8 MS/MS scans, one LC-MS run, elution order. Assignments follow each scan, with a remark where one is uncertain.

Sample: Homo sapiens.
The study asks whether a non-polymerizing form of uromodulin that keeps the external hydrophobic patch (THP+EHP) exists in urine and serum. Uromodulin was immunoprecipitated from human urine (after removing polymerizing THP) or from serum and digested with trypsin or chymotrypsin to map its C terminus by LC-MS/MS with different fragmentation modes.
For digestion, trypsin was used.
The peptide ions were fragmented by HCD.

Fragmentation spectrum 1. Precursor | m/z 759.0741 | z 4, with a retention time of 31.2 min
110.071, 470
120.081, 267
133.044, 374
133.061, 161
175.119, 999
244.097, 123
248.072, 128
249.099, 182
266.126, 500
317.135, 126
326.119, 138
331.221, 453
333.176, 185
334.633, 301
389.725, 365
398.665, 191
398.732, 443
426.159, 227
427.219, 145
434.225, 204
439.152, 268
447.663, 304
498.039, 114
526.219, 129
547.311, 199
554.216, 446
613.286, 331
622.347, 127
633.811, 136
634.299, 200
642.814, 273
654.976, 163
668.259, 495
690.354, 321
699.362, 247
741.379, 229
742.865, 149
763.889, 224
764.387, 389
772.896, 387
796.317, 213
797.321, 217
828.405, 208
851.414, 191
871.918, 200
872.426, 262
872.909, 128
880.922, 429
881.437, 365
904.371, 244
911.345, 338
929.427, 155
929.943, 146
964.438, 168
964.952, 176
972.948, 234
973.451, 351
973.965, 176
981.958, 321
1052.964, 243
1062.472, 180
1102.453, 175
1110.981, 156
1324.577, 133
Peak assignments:
- y1 +R, 175.119
- y2 +R, 331.221
- y6++, 398.732
- y10++, 642.814
- y11++ +L, 699.362
- y12++ +F, 772.896
- y14++ +SE, 880.922
- y16++ +SD, 981.958
- y16+++, 654.976
- b2 +HQ, 266.126
- b3 +C(+57.02), 426.159
- b4 +Q, 554.216
- b5 +N, 668.259
- b5++, 334.633
- b6 +Q, 796.317
- b6++, 398.665
- b7 +N(+0.98), 911.345
- y5-H2O, 622.347
- y6-H2O++, 389.725
- y10-H2O++, 633.811
- y10-NH3++, 634.299
- y11-H2O++, 690.354
- y12-H2O++, 763.889
- y12-NH3++, 764.387
- y13-H2O++, 828.405
- y14-H2O++, 871.918
- y14-NH3++, 872.426
- y16-H2O++, 972.948
- y16-NH3++, 973.451
- y17-H2O++, 1052.964
- y18-NH3++, 1110.981
- b2-NH3, 249.099
- b5-NH3++, 326.119
- b7-NH3++, 447.663
- a4, 526.219
- int. C(+57.02)S, 248.072
- imm(H), 110.071
- imm(F), 120.081
- imm(C(cam)), 133.044
- b6 isotope, 797.321
Possible sequences:
  HQC(+57.02)QNQN(+0.98)C(+57.02)SDSEFLC(+57.02)VNDRPPDRR	0.90
Molecular formula: C119H185N43O45S3

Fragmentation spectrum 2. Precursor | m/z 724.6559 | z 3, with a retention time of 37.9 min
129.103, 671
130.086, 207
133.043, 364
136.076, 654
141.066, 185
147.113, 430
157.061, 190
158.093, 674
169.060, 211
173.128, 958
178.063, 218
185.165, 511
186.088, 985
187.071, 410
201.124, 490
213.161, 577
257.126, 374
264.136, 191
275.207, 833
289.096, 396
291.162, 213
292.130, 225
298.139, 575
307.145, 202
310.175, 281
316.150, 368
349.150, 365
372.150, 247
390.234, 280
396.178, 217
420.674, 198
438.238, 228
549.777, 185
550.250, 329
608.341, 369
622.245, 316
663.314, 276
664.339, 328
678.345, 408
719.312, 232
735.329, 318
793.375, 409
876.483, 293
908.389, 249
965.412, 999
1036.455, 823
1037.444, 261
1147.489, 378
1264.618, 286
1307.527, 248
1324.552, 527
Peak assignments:
- y1 +K, 147.113
- y2 +K, 275.207
- y3 +N(+0.98), 390.234
- y6 +SNS, 678.345
- y7 +D, 793.375
- y8 +D, 908.389
- y9 +G, 965.412
- y10 +A, 1036.455
- y12 +C(+57.02)Q, 1324.552
- y13++ +L, 719.312
- b2 +LS, 201.124
- b3 +D, 316.150
- b7, 735.329
- y1-H2O, 129.103
- y1-NH3, 130.086
- y11-NH3, 1147.489
- y12-NH3, 1307.527
- b3-H2O, 298.139
- a2, 173.128
- int. GQ-CO, 158.093
- int. GQ, 186.088
- int. DA, 187.071
- int. AGQ, 257.126
- int. QY-CO, 264.136
- int. C(+57.02)Q, 289.096
- int. QY, 292.130
- int. GQY, 349.150
- int. DAGQ, 372.150
- imm(C(cam)), 133.043
- imm(Y), 136.076
Possible sequences:
  LSDAGQYLC(+57.02)QAGDDSNSN(+0.98)KK	0.95
Molecular formula: C87H138N26O37S

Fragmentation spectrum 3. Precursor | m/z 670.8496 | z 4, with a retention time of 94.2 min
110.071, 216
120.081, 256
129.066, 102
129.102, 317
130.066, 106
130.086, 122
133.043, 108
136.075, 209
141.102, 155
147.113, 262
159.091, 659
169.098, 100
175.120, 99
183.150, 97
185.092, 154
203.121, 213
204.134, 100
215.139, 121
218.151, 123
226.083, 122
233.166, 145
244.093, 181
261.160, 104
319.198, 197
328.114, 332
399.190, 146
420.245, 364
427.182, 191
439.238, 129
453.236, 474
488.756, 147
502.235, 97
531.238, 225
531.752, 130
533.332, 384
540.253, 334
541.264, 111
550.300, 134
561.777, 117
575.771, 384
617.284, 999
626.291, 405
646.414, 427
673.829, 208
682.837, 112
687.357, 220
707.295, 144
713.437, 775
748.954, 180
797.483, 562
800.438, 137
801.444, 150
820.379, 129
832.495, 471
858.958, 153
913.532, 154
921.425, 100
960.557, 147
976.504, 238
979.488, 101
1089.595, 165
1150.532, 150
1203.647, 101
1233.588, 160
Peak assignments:
- y1 +K, 147.113
- y2 +A, 218.151
- y3 +T, 319.198
- y4 +T, 420.245
- y5 +L, 533.332
- y6 +L, 646.414
- y7 +W, 832.495
- y8 +Q, 960.557
- y9 +E, 1089.595
- y10 +N, 1203.647
- y14++, 801.444
- b6, 707.295
- b7 +L, 820.379
- b8 +T, 921.425
- b10++ +TG, 540.253
- b11 +A, 1150.532
- b11++, 575.771
- b12++ +T, 626.291
- b13++ +L, 682.837
- y1-H2O, 129.102
- y1-NH3, 130.086
- b12-H2O++, 617.284
- b13-H2O++, 673.829
- a2, 203.121
- int. GA, 129.066
- int. LT, 215.139
- int. NE-H2O, 226.083
- int. NE, 244.093
- imm(H), 110.071
- imm(W), 159.091
Possible sequences:
  MVSHHN(+0.98)LTTGATLINEQWLLTTAK	0.90
Molecular formula: C118H190N32O37S

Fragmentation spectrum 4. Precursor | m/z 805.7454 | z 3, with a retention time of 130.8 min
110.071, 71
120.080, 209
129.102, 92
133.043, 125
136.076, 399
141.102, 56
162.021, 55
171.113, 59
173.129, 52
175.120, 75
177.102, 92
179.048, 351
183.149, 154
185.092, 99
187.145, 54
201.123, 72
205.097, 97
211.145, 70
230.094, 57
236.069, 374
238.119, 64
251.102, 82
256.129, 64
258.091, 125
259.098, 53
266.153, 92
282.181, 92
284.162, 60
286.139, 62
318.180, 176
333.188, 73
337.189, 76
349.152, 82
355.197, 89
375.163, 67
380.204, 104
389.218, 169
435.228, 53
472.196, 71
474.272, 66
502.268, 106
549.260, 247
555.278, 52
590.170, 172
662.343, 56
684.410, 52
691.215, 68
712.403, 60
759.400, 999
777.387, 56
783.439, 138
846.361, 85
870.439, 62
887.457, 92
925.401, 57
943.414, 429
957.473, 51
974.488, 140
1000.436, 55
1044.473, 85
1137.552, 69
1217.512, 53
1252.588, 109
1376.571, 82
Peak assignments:
- y1 +R, 175.120
- y3 +AS, 333.188
- y5 +SE, 549.260
- y6 +I, 662.343
- y7 +P, 759.400
- y7++, 380.204
- y8 +Q, 887.457
- y9 +S, 974.488
- y10 +Y, 1137.552
- y11 +N(+0.98), 1252.588
- y17++, 957.473
- b2 +GF, 205.097
- b3 +L, 318.180
- b4 +A, 389.218
- y8-NH3, 870.439
- y8-H2O++, 435.228
- a2, 177.102
- int. VA, 171.113
- int. TV-CO, 173.129
- int. PI-CO, 183.149
- int. TV, 201.123
- int. PI, 211.145
- int. YS, 251.102
- int. AVN(+0.98), 286.139
- imm(F), 120.080
- imm(Y), 136.076
Possible sequences:
  GFLALYQTVAVN(+0.98)YSQPISEASR	0.90
  GFLALYQ(+0.98)TVAVNYSQPISEASR	0.10
The peaks do not settle the modification site.
Molecular formula: C109H167N27O35

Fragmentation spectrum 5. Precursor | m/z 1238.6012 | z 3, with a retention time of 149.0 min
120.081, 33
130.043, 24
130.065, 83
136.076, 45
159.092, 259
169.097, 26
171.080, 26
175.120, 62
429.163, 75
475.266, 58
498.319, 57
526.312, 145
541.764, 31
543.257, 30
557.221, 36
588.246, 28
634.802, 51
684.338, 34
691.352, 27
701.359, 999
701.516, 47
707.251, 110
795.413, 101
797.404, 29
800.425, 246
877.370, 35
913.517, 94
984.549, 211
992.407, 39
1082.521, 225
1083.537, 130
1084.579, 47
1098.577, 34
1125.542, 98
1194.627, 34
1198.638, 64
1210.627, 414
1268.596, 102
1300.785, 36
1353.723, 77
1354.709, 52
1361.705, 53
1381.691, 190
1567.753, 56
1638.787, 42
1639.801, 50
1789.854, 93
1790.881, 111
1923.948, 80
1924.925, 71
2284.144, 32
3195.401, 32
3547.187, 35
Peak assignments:
- y1 +R, 175.120
- y4 +SNV, 475.266
- y6 +PE, 701.359
- y7 +V, 800.425
- y8 +L, 913.517
- y9 +A, 984.549
- y11 +DV, 1198.638
- y12 +Y, 1361.705
- y16, 1789.854
- b4, 526.312
- b7 +PGN(+0.98), 795.413
- b10 +ATD, 1082.521
- b10++, 541.764
- b11 +W, 1268.596
- b11++, 634.802
- b12 +I, 1381.691
- b12++, 691.352
- b13 +W, 1567.753
- b14 +A, 1638.787
- b17 +GLD, 1923.948
- y6-NH3, 684.338
- b16-H2O, 1790.881
- a4, 498.319
- int. DPDT, 429.163
- int. PGN(+0.98)ATD, 557.221
- int. PDTDYD, 707.251
- imm(Y), 136.076
- imm(W), 159.092
- b14 isotope, 1639.801
Possible sequences:
  RQQLPGN(+0.98)ATDWIWAGLDPDTDYDVALVPESNVR picked at isotope +1	0.90
Molecular formula: C164H246N44O55

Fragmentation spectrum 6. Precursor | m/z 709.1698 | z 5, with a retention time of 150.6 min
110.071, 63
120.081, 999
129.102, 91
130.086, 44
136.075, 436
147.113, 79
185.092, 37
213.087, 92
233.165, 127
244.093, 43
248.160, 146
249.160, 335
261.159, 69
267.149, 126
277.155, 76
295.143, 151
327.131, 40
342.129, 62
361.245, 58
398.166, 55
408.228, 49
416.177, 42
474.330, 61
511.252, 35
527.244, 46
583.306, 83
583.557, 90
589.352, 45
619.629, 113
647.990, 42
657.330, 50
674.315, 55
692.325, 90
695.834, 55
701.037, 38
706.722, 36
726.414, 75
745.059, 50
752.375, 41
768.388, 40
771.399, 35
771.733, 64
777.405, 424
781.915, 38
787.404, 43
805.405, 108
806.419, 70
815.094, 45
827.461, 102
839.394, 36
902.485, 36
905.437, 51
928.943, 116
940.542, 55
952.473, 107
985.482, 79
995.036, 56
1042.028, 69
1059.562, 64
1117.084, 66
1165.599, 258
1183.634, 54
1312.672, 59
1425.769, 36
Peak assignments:
- y1 +K, 147.113
- y2 +T, 248.160
- y3 +I, 361.245
- y4 +I, 474.330
- y5 +D, 589.352
- y6 +H, 726.414
- y7 +T, 827.461
- y8 +L, 940.542
- y10 +NE, 1183.634
- y11 +E, 1312.672
- y12 +L, 1425.769
- y13++ +H, 781.915
- y15++ +LQ, 902.485
- y17++ +GK, 995.036
- y18++ +E, 1059.562
- y18+++, 706.722
- y19++ +D, 1117.084
- y19+++, 745.059
- y20++ +P, 1165.599
- y20+++, 777.405
- y21+++ +L, 815.094
- b2 +YL, 277.155
- b7, 692.325
- b8 +I, 805.405
- b9 +F, 952.473
- y1-H2O, 129.102
- y1-NH3, 130.086
- y10-H2O++, 583.306
- b7-H2O, 674.315
- b8-H2O, 787.404
- a2, 249.160
- int. PD-CO, 185.092
- int. PD, 213.087
- int. IF-CO, 233.165
- int. EN, 244.093
- int. IF, 261.159
- int. FF-CO, 267.149
- int. FF, 295.143
- int. PDE, 342.129
- int. IFF, 408.228
- int. PDEGK, 527.244
- imm(H), 110.071
- imm(F), 120.081
- imm(Y), 136.075
Possible sequences:
  YLGN(+0.98)ATAIFFLPDEGKLQHLENELTHDIITK	0.90
Molecular formula: C162H249N39O50

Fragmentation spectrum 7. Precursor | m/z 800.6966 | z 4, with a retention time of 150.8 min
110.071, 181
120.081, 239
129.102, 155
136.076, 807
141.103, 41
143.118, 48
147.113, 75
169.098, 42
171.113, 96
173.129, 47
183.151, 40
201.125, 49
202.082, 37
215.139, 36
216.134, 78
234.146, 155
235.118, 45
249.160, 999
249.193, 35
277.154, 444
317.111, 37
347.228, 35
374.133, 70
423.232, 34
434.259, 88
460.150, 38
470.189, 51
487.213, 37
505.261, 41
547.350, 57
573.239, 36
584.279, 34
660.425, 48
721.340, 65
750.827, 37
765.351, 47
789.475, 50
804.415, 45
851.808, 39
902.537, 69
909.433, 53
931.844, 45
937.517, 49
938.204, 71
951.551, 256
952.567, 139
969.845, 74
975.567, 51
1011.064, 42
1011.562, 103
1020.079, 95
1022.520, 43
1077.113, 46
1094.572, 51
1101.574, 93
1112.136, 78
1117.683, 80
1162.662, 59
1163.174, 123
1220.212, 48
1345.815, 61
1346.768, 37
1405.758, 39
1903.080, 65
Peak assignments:
- y1 +K, 147.113
- y2 +S, 234.146
- y3 +L, 347.228
- y4 +S, 434.259
- y5 +L, 547.350
- y6 +L, 660.425
- y7 +E, 789.475
- y10 +SKL, 1117.683
- y12 +N(+0.98)L, 1345.815
- y17++, 951.551
- y18++ +H, 1020.079
- y20++ +AL, 1112.136
- y21++ +T, 1162.662
- y26++, 1405.758
- y26+++, 937.517
- b2 +LY, 277.154
- y1-H2O, 129.102
- y2-H2O, 216.134
- y18-H2O++, 1011.064
- y18-NH3++, 1011.562
- a2, 249.160
- int. PA-CO, 141.103
- int. LG-CO, 143.118
- int. PA, 169.098
- int. LG, 171.113
- int. LS-CO, 173.129
- int. LS, 201.125
- int. LT, 215.139
- int. HP, 235.118
- int. SN(+0.98)N, 317.111
- int. GSN(+0.98)N, 374.133
- int. TALH, 423.232
- imm(H), 110.071
- imm(F), 120.081
- imm(Y), 136.076
- y21++ isotope, 1163.174
Possible sequences:
  LYLGSN(+0.98)NLTALHPALFQN(+0.98)LSKLELLSLSK	0.45
  LYLGSNN(+0.98)LTALHPALFQN(+0.98)LSKLELLSLSK	0.40
The peaks do not settle the modification site.

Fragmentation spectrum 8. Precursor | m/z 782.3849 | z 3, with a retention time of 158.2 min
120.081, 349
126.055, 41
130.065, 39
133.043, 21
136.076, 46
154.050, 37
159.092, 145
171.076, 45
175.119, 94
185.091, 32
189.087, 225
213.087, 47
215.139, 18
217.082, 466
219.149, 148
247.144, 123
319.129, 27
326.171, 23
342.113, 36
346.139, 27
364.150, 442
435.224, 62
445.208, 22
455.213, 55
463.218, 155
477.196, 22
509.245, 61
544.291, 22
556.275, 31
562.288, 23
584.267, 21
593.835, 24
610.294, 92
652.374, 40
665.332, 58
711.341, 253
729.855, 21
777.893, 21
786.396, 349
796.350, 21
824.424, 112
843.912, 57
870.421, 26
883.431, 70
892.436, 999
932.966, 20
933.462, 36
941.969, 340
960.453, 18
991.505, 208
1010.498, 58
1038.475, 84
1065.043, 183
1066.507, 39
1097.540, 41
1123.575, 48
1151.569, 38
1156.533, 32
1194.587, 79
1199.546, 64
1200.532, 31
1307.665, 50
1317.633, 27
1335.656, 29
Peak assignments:
- y1 +R, 175.119
- y4 +GNY, 509.245
- y5 +T, 610.294
- y6 +T, 711.341
- y7 +L, 824.424
- y8 +W, 1010.498
- y9 +S, 1097.540
- y10 +P, 1194.587
- y11 +L, 1307.665
- y14++ +D(+21.98)LE, 843.912
- y15++ +P, 892.436
- y16++ +V, 941.969
- y17++ +V, 991.505
- y18++ +F, 1065.043
- b2 +SE, 217.082
- b3 +F, 364.150
- b4 +V, 463.218
- b5 +V, 562.288
- b7 +PD(+21.98), 796.350
- b9 +LE, 1038.475
- b10 +L, 1151.569
- b12 +PS, 1335.656
- y15-H2O++, 883.431
- y16-H2O++, 932.966
- y16-NH3++, 933.462
- b3-H2O, 346.139
- b4-H2O, 445.208
- b12-H2O, 1317.633
- a2, 189.087
- a4, 435.224
- int. PS, 185.091
- int. LT, 215.139
- int. FV-CO, 219.149
- int. FV, 247.144
- int. PD(+21.98)LE, 477.196
- imm(F), 120.081
- imm(Y), 136.076
- imm(W), 159.092
Possible sequences:
  SEFVVPDLELPSWLTTGNYR with a sodium ion in place of a proton (+21.982 Da); the site is not settled	0.90